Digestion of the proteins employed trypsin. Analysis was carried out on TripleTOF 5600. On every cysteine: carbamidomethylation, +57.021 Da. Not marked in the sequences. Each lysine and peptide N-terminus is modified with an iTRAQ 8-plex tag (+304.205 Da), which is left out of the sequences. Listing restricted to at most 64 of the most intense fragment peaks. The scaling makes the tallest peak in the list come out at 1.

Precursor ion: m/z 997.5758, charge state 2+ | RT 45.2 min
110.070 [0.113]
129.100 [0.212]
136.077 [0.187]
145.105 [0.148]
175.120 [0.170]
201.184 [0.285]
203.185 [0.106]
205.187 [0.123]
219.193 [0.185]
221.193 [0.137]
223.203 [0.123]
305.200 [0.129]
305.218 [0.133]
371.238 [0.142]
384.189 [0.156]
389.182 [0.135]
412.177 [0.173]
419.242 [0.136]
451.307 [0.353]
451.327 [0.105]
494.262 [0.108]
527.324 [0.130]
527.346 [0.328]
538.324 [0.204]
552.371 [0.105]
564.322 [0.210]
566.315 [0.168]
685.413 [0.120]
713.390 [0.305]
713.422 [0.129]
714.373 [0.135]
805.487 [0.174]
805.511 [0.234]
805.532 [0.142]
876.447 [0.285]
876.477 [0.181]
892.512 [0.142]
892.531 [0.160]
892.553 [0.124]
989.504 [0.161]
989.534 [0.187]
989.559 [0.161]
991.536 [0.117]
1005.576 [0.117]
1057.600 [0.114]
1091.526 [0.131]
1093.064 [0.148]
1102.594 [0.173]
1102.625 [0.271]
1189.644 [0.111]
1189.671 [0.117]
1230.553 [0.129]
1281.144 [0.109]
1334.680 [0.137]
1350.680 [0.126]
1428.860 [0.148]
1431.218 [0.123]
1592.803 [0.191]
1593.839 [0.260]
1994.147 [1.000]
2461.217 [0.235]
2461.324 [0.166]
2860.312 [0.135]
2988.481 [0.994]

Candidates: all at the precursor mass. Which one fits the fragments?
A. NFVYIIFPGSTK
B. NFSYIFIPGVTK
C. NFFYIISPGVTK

C
Tally of matched b and y ions: 5 for A, 6 for B and 11 for C.

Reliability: secure, 99%
Peaks accounted for:
1994.15: parent
713.39: b3
876.45: b4
1102.63: b6
805.51: y5
538.32: a2
989.53: b5
136.08: imm. Y
566.32: b2
892.53: y6
1428.86: y10
1189.64: b7
451.33: y1
552.37: y2